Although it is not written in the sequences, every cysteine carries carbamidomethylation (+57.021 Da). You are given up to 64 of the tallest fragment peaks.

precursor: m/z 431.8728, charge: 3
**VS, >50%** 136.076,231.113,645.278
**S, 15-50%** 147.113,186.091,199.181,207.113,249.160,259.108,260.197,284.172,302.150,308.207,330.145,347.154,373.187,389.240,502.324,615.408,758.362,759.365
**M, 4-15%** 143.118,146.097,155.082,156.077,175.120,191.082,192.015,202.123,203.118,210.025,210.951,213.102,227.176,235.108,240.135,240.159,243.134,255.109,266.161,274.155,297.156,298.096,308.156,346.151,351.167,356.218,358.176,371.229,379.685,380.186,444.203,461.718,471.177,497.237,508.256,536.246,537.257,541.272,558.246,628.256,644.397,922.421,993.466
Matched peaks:
m/z 136.076: Y immonium
m/z 147.113: y1
m/z 155.082: b2
m/z 266.161: y2-H2O
m/z 274.155: a3
m/z 284.172: y2
m/z 302.150: b3
m/z 373.187: b4
m/z 379.685: y6++
m/z 444.203: y3
m/z 508.256: a5
m/z 536.246: b5
m/z 558.246: y4
m/z 628.256: y5-NH3
m/z 645.278: y5
m/z 758.362: y6
Rank 1: AT(-h2o)FAYISNCHK
Est. probability: 80%
Runners-up: none

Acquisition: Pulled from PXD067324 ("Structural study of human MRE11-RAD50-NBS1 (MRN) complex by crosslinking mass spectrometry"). organism=Homo sapiens. Crosslinking mass spectrometry of purified recombinant human MRE11-RAD50-NBS1 (MRN) complex bound to DNA in the presence of ATM, to support cryo-EM structural models of DNA end sensing. One crosslinked gel sample was injected twice with two stepped collision energy settings. Digestion of the proteins employed trypsin. MS used: Orbitrap Exploris 480. Where isotope peaks gave a fragment's charge, it was converted to its singly charged m/z.